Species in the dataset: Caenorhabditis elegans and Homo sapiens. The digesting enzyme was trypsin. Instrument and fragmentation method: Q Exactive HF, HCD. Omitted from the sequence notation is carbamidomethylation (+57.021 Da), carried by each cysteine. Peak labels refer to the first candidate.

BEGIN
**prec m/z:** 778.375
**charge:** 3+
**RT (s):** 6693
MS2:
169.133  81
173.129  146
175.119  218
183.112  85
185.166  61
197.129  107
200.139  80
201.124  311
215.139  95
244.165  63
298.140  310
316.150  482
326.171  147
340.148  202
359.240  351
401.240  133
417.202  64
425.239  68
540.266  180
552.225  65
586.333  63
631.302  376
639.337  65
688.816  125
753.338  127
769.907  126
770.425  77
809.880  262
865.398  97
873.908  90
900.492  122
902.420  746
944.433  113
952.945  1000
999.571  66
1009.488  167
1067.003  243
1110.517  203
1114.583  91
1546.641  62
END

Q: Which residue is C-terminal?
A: Arginine, symbol R.

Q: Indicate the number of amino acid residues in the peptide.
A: Residue count: 20.

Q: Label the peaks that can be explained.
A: 175.119 -> y_1 | 359.240 -> y_3 | 631.302 -> y_10++ | 688.816 -> y_11++ | 753.338 -> y_12++ | 809.880 -> y_13++ | 873.908 -> y_14++ | 902.420 -> y_15++ | 952.945 -> y_16++ | 1009.488 -> y_17++ | 1067.003 -> y_18++ | 1110.517 -> y_19++ | 201.124 -> b_2 | 316.150 -> b_3 | 865.398 -> y_14-NH3++ | 944.433 -> y_16-NH3++ | 183.112 -> b_2-H2O | 298.140 -> b_3-H2O | 173.129 -> a_2 | 197.129 -> int(IT-H2O) | 215.139 -> int(IT) | 417.202 -> int(SDIT)

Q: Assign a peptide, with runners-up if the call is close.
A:
#1 LSDITGQLEDMQERNEDLAR (99%)